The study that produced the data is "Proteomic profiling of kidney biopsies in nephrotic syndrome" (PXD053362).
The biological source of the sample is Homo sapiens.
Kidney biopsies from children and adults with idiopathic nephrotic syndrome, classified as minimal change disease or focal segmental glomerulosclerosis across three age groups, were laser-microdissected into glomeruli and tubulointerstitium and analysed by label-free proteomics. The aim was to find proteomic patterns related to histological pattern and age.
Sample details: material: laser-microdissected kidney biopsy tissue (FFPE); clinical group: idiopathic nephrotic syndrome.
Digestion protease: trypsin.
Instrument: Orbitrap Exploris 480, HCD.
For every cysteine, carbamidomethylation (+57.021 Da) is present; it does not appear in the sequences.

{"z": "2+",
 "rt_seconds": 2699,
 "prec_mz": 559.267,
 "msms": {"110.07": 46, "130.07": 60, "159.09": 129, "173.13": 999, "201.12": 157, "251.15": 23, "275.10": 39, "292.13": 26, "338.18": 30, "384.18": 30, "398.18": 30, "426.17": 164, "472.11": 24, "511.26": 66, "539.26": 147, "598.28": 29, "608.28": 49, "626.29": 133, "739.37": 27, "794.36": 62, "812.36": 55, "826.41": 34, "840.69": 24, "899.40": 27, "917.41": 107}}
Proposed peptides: {"SISNSHLSWS": "moderate, 75%"}
Peaks accounted for: 110.07 [H immonium] | 159.09 [W immonium] | 173.13 [a2] | 201.12 [b2] | 251.15 [int(HL)] | 292.13 [y2] | 338.18 [int(SHL)] | 384.18 [b4-H2O] | 426.17 [int(SNSH)] | 608.28 [b6-H2O] | 626.29 [b6] | 739.37 [b7] | 812.36 [y7-H2O] | 826.41 [b8] | 899.40 [y8-H2O] | 917.41 [y8]